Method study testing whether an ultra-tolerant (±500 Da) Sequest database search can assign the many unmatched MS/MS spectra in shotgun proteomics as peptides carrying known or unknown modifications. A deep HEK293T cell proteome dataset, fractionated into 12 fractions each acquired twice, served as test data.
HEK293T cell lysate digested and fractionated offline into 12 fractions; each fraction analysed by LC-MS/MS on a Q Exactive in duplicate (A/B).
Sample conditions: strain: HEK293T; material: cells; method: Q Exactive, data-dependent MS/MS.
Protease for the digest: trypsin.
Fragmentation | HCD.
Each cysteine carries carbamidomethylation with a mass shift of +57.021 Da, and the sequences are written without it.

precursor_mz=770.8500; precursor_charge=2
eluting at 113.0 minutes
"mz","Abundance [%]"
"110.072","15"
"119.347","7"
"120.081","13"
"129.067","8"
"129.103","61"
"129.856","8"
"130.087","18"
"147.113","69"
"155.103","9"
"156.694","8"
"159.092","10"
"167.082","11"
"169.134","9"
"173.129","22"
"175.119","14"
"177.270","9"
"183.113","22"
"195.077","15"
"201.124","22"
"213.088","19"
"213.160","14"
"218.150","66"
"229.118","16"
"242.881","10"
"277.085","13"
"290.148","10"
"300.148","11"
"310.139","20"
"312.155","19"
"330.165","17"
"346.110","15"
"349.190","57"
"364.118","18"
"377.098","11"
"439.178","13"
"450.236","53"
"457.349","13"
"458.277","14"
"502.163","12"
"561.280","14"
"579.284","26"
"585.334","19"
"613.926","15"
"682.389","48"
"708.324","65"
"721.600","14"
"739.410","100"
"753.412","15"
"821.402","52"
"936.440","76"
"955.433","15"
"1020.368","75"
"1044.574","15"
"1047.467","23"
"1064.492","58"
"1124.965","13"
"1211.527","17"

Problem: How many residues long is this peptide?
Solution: It has 13 residues.

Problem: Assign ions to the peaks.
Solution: 147.113 -> y_1 +K, 218.150 -> y_2 +A, 349.190 -> y_3 +M, 450.236 -> y_4 +T, 579.284 -> y_5 +E, 708.324 -> y_6 +E, 821.402 -> y_7 +L, 936.440 -> y_8 +D, 1064.492 -> y_9 +Q, 1211.527 -> y_10 +M[+15.9949], 201.124 -> b_2 +LS, 330.165 -> b_3 +E, 129.103 -> y_1-H2O, 130.087 -> y_1-NH3, 1047.467 -> y_9-NH3, 183.113 -> b_2-H2O, 312.155 -> b_3-H2O, 173.129 -> a_2, 229.118 -> int. DL, 277.085 -> int. EM[+15.9949], 346.110 -> int. SEM[+15.9949]-H2O, 364.118 -> int. SEM[+15.9949]

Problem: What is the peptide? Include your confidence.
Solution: LSEM[+15.9949]QDLEETMAK (99%)

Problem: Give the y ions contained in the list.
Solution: y1, y2, y3, y4, y5, y6, y7, y8, y9 and y10.

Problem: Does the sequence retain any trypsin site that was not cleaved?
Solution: No missed sites.

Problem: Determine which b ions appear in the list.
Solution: b2 and b3.

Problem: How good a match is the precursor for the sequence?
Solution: The mass error is +3.8 ppm, as the calculated m/z is 770.8471.